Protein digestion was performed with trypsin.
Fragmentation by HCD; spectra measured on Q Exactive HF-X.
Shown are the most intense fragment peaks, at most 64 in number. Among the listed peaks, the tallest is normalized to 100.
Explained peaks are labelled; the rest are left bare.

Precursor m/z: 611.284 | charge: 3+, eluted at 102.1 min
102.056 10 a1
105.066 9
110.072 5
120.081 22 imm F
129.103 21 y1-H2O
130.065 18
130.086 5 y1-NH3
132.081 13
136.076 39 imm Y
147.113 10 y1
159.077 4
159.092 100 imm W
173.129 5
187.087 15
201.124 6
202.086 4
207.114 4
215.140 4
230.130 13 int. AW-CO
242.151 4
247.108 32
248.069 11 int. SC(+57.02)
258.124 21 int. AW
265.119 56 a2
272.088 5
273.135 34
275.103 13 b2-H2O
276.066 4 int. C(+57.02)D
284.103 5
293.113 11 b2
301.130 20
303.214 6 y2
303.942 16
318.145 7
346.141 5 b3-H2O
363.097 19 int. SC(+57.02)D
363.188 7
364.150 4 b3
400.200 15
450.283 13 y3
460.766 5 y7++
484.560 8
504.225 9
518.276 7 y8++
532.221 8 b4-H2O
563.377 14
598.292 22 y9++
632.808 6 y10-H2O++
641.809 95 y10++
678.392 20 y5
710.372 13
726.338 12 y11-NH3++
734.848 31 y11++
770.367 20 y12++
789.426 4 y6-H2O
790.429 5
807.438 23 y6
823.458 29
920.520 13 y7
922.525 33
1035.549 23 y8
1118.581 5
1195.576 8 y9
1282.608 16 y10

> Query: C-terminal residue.
Lysine (K)

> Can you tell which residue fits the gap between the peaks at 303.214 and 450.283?
A gap of 147.069 fits phenylalanine (F), residue mass 147.068.

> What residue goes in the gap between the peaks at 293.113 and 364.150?
Between the peaks lies a gap of 71.037, matching alanine (A), for which the residue mass is 71.037.

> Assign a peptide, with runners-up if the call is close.
EYAWSC(+57.02)DLEDIFRK
Assignment confidence: confident, 99%

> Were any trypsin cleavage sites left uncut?
It contains 1, located after R13.

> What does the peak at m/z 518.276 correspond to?
The peak at m/z 518.276 is y8++: the last 8 residues (DLEDIFRK), charge 2+.

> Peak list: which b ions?
b2 and b3.

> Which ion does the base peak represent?
Identity of m/z 159.092: imm W - the immonium ion of tryptophan.